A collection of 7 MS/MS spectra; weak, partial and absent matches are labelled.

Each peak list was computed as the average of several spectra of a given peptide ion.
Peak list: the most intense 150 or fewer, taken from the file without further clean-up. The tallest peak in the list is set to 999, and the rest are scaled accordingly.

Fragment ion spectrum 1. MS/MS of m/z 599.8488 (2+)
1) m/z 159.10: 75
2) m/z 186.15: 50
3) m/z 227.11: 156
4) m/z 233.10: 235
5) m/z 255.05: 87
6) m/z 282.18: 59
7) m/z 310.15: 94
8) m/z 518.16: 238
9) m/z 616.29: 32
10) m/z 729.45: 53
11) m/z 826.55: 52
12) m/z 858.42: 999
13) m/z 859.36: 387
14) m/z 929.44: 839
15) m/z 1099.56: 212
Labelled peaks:
  518.16 y5
  858.42 y8
  859.36 y8 13C
  929.44 y9
  1099.56 y11
Putative peptide: VGLALLNNASAR - 0.90

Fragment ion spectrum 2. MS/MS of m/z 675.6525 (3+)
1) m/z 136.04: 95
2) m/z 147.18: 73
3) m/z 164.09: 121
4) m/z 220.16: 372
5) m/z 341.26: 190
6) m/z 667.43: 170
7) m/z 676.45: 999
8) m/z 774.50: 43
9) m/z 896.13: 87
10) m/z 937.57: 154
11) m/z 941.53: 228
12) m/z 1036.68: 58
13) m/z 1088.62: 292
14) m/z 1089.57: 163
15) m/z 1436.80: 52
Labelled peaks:
  341.26 y6^2+
  937.57 b9
  941.53 y8
  1088.62 y9
  1089.57 y9 13C
Putative peptide: VHPNAASIM(ox)FMEPGHSQR - 0.60

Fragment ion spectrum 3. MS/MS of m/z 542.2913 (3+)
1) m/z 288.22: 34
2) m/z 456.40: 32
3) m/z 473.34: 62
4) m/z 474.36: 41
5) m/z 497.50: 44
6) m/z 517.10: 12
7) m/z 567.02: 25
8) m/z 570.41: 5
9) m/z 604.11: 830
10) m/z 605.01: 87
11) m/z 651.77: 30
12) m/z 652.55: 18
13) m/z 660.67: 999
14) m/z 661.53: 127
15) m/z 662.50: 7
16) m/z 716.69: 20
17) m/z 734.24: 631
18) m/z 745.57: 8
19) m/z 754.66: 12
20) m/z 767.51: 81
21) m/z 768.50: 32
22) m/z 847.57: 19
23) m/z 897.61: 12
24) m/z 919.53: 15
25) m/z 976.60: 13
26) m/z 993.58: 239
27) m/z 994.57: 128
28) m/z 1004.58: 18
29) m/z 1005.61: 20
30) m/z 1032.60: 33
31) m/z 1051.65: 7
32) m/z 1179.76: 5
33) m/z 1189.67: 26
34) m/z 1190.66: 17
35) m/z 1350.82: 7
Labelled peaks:
  456.40 y4-17
  473.34 y4
  497.50 y8^2+
  604.11 y10^2+
  660.67 y11^2+
  734.24 y12^2+
  767.51 y6
  768.50 y6 13C
  993.58 y8
  994.57 y8 13C
  1005.61 b9
  1189.67 y10-17
  1190.66 y10-17 13C
Putative peptide: TGFLGRPEFFNALR - 0.99

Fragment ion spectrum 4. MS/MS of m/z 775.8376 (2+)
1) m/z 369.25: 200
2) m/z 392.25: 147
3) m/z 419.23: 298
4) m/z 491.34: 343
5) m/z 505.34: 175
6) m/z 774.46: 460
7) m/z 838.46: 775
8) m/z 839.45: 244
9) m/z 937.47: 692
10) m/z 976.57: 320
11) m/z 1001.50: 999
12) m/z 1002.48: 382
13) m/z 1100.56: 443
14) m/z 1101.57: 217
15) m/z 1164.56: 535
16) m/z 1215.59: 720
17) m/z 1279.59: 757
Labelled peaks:
  369.25 b4-18
  491.34 y4
  838.46 y7
  839.45 y7 13C
  1001.50 y8
  1002.48 y8 13C
  1164.56 y9
  1279.59 y10
Putative peptide: SAIDYYEM(ox)AETNK - 0.90

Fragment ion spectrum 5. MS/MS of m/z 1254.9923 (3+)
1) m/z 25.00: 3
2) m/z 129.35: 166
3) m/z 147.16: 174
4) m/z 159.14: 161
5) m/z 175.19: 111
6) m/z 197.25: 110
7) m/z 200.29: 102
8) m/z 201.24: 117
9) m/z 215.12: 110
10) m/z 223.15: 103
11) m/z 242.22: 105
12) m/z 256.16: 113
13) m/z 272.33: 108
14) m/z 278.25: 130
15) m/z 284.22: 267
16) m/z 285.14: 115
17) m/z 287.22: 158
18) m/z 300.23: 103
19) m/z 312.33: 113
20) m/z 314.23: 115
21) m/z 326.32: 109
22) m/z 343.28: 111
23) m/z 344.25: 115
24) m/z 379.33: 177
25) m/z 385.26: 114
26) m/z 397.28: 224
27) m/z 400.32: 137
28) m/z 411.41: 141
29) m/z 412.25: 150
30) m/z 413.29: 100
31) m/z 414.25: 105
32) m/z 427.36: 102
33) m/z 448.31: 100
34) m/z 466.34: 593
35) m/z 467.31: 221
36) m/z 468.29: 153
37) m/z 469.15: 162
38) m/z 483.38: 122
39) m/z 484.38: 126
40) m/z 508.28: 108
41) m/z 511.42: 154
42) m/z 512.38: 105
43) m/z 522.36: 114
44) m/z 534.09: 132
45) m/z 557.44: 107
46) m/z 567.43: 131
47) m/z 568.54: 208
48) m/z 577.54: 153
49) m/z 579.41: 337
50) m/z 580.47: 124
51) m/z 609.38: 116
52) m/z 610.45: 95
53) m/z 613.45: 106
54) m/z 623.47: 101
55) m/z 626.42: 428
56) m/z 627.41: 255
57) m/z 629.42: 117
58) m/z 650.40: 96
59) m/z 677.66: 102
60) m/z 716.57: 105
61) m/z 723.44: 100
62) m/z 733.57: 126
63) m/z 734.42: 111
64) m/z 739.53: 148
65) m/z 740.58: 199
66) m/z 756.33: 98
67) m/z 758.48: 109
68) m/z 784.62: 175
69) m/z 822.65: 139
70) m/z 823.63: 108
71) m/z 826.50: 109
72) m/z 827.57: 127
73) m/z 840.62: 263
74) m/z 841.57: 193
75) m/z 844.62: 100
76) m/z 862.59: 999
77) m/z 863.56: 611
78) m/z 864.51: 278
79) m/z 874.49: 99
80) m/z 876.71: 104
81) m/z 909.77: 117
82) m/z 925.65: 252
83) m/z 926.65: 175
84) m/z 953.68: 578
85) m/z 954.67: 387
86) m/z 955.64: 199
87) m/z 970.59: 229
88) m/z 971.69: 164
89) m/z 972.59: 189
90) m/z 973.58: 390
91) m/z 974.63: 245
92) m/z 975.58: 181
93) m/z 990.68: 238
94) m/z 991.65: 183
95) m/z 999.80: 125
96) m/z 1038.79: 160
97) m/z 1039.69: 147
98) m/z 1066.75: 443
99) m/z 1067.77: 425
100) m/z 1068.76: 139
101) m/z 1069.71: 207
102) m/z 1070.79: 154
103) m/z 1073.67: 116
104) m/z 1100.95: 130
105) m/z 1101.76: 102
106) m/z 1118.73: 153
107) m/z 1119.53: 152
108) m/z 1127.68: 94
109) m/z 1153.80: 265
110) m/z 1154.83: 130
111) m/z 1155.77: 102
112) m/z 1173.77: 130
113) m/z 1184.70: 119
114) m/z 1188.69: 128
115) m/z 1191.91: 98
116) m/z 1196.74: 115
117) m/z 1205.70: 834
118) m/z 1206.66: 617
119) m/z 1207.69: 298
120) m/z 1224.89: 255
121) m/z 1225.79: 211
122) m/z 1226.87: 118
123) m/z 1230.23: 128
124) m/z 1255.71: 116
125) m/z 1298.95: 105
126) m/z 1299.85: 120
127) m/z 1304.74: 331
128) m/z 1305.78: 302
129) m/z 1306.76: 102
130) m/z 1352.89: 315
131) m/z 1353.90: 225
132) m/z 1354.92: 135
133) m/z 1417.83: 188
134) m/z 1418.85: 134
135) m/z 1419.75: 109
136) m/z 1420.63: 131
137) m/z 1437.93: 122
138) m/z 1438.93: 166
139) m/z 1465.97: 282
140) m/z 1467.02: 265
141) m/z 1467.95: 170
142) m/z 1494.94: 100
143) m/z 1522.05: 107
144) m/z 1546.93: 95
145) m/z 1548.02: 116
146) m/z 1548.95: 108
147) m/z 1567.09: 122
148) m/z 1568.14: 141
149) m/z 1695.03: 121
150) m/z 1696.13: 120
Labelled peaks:
  147.16 y1
  159.14 Imm-W
  278.25 y2
  379.33 y3
  448.31 y4-18
  466.34 y4
  467.31 y4 13C
  511.42 b5
  534.09 b10^2+
  577.54 b11^2+
  579.41 y5
  580.47 y5 13C
  626.42 b6
  733.57 b14^2+
  739.53 b7
  840.62 b8
  862.59 y7
  863.56 y7 13C
  953.68 b9
  954.67 b9 13C
  972.59 y8-18
  973.58 y8-17
  974.63 y8-17 13C
  990.68 y8
  991.65 y8 13C
  1038.79 a10
  1066.75 b10
  1073.67 b20^2+
  1118.73 y9
  1153.80 b11
  1154.83 b11 13C
  1173.77 b22^2+
  1188.69 y10-17
  1205.70 y10
  1206.66 y10 13C
  1224.89 b12
  1225.79 b12 13C
  1230.23 b23^2+
  1304.74 y11
  1352.89 b13
  1353.90 b13 13C
  1417.83 y12
  1418.85 y12 13C
  1437.93 a14
  1465.97 b14
  1467.02 b14 13C
  1546.93 y13
  1567.09 b15
  1568.14 b15 13C
Putative peptide: RLAGIDLTILSAQITQ(deam)STDFAELVSQQPWLSTMK - 0.55; else RLAGIDLTILSAQ(deam)ITQSTDFAELVSQQPWLSTMK - 0.40
Too few site-determining ions to place the modification firmly.

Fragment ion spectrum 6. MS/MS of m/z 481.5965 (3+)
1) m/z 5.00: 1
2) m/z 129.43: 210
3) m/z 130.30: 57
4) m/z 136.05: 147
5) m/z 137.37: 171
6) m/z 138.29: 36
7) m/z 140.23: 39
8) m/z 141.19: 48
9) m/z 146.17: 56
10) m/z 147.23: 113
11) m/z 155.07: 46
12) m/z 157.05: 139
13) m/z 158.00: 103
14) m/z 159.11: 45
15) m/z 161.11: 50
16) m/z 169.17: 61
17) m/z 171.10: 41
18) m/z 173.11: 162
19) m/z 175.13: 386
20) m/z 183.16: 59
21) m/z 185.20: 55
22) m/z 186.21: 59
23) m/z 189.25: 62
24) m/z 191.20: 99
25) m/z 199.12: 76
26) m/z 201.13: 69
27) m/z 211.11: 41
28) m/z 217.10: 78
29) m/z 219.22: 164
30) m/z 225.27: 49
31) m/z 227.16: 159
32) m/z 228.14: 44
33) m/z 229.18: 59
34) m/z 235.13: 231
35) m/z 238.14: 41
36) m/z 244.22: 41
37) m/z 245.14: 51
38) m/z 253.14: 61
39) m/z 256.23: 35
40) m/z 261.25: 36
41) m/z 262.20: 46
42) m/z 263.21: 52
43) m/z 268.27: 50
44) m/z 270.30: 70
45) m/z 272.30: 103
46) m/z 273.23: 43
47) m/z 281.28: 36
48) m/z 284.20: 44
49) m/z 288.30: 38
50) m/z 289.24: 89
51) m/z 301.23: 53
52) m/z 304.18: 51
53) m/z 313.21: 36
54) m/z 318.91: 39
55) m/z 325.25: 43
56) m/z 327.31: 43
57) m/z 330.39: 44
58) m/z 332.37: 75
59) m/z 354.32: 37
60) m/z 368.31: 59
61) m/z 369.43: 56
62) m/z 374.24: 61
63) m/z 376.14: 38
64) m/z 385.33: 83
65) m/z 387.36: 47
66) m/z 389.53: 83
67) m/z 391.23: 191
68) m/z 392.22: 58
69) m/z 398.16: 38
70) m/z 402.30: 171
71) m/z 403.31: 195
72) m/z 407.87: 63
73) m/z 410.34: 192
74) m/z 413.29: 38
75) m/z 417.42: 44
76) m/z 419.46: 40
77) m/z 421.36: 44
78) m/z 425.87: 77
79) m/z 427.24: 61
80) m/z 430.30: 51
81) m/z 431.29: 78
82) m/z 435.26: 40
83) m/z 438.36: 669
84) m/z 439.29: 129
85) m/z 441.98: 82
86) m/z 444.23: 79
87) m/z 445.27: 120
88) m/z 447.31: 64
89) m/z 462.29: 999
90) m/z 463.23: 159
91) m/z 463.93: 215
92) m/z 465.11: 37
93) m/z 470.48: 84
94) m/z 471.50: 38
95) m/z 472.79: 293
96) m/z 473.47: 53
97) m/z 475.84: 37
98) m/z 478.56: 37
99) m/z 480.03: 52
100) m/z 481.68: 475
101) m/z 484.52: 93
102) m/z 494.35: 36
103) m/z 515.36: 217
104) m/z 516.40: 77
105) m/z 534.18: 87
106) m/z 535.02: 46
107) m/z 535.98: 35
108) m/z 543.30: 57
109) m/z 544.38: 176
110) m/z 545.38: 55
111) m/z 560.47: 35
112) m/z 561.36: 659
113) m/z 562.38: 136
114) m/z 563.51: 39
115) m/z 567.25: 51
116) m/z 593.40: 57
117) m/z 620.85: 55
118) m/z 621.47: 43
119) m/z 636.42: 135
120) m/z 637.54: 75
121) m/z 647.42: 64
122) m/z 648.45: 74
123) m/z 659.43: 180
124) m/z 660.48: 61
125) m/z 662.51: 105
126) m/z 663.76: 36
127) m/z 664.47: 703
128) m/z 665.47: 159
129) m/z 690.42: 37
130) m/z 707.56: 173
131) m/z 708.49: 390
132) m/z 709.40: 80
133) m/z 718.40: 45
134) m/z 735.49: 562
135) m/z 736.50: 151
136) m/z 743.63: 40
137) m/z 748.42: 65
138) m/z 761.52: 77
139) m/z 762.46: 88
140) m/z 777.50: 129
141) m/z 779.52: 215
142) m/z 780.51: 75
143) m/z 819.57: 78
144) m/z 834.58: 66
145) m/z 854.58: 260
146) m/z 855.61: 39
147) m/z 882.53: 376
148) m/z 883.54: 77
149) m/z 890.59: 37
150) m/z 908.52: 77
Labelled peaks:
  175.13 y1
  270.30 b2
  304.18 y2
  391.23 y3
  392.22 y3 13C
  410.34 a4
  438.36 b4
  439.29 b4 13C
  441.98 b8^2+
  445.27 y4-17
  462.29 y4
  463.23 y4 13C
  544.38 y5-17
  545.38 y5-17 13C
  561.36 y5
  562.38 y5 13C
  664.47 b6
  665.47 b6 13C
  708.49 y6
  709.40 y6 13C
  735.49 b7
  736.50 b7 13C
  762.46 y7-17
  779.52 y7
  780.51 y7 13C
  882.53 b8
  883.54 b8 13C
  908.52 y8
Putative peptide: RLPAPEAFVASER - 0.99

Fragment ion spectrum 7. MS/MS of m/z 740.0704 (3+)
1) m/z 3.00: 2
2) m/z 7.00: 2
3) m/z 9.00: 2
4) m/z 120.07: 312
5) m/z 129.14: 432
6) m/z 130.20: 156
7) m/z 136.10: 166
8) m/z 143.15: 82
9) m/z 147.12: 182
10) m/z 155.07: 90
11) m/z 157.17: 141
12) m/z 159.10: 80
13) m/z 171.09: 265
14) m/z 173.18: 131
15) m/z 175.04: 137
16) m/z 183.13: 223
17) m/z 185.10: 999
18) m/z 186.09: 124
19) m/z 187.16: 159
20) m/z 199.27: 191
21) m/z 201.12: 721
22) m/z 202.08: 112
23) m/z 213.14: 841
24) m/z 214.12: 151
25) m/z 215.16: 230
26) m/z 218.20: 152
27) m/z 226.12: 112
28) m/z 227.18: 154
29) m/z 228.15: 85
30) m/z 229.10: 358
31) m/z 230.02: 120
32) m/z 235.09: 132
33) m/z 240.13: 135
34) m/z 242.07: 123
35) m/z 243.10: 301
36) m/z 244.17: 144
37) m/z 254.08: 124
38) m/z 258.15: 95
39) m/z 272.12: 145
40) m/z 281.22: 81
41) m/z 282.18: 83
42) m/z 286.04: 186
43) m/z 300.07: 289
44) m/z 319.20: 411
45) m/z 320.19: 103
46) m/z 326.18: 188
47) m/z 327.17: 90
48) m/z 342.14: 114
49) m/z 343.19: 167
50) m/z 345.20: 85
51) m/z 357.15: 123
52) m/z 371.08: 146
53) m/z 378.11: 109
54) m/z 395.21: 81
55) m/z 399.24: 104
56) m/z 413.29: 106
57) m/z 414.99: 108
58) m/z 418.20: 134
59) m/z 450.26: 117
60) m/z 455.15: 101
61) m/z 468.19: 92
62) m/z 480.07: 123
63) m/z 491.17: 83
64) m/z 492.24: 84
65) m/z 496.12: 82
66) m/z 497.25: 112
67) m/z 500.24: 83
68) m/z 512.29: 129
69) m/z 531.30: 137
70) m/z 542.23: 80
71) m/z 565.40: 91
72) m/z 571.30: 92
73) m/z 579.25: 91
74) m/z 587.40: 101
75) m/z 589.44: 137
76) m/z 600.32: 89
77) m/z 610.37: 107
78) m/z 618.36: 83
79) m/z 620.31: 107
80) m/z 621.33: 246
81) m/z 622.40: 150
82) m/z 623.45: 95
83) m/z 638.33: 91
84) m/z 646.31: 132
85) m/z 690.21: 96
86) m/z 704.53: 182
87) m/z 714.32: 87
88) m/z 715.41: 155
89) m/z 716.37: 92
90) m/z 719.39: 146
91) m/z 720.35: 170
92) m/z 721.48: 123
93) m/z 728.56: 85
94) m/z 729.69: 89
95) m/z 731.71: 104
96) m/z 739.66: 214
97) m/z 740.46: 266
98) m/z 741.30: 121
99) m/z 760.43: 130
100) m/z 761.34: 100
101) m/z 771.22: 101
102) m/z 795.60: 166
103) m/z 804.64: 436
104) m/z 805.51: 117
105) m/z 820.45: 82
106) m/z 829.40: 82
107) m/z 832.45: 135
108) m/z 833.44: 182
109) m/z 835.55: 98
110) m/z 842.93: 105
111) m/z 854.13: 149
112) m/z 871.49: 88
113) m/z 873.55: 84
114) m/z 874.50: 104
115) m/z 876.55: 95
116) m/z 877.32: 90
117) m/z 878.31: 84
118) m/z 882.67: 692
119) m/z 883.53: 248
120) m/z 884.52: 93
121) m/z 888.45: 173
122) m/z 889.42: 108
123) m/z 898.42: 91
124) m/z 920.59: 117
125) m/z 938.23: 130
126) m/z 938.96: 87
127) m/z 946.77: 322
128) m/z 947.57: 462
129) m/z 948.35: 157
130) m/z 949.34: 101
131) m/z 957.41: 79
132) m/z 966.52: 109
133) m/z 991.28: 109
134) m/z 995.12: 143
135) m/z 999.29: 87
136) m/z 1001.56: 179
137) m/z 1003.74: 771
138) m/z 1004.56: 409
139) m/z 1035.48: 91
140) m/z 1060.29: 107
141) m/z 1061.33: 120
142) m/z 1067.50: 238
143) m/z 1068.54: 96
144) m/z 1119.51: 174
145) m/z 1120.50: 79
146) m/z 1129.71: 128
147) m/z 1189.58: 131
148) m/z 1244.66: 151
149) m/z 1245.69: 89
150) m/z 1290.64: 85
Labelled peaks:
  129.14 y1-18
  136.10 Imm-Y
  147.12 y1
  185.10 a2
  201.12 y2-17
  213.14 b2
  218.20 y2
  319.20 y3
  326.18 b3
  418.20 y4
  455.15 b4
  512.29 b5
  531.30 y5
  565.40 y10^2+
  646.31 y6
  704.53 y12^2+
  760.43 y7
  804.64 y14^2+
  854.13 y15^2+
  882.67 y16^2+
  888.45 y8
  889.42 y8 13C
  946.77 y17^2+
  957.41 b9-17
  1001.56 y9
  1003.74 y18^2+
  1060.29 y19^2+
  1129.71 y10
  1244.66 y11
  1245.69 y11 13C
Putative peptide: VLLEGVEAYDKLQNDLVTAK - 0.99

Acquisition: The biological material was derived from Zea mays. Method used for fragmentation: HCD. Fragment masses are of low resolution, good to about 0.5 m/z.